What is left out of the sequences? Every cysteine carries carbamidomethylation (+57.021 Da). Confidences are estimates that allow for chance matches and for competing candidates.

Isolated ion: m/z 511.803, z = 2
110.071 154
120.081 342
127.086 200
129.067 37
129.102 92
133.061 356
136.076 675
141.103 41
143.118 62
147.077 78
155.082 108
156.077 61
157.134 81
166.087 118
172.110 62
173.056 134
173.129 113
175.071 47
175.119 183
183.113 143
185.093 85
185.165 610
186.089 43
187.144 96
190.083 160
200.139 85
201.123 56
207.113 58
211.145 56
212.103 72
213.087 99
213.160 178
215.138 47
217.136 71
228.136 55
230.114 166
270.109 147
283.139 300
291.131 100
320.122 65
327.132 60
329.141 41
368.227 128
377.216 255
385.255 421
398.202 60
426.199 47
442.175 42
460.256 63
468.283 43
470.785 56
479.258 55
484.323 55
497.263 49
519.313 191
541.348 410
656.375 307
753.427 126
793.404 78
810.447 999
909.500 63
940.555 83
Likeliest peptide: LVGPDGVPLR (near certain, 99%)
Mods: none | Intensity explained: 49% | Backbone bonds with an ion: 7 of 9 | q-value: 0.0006 | Neutral mass: 1021.591 Da
Peak labels: 127.086 [internal GP-CO], 155.082 [internal GP], 173.056 [internal DG], 175.119 [y1], 185.093 [internal PD-CO], 185.165 [a2], 211.145 [internal PL], 213.087 [internal PD], 213.160 [b2], 270.109 [internal GPD], 327.132 [internal GPDG], 368.227 [y3-NH3], 377.216 [y7²⁺], 385.255 [y3], 484.323 [y4], 541.348 [y5], 656.375 [y6], 753.427 [y7], 810.447 [y8]

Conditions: The origin of the sample is Homo sapiens. The sample: material: laser-microdissected kidney biopsy tissue (FFPE); clinical group: idiopathic nephrotic syndrome. For digestion, trypsin was used. How were the spectra acquired? On Orbitrap Exploris 480, using HCD.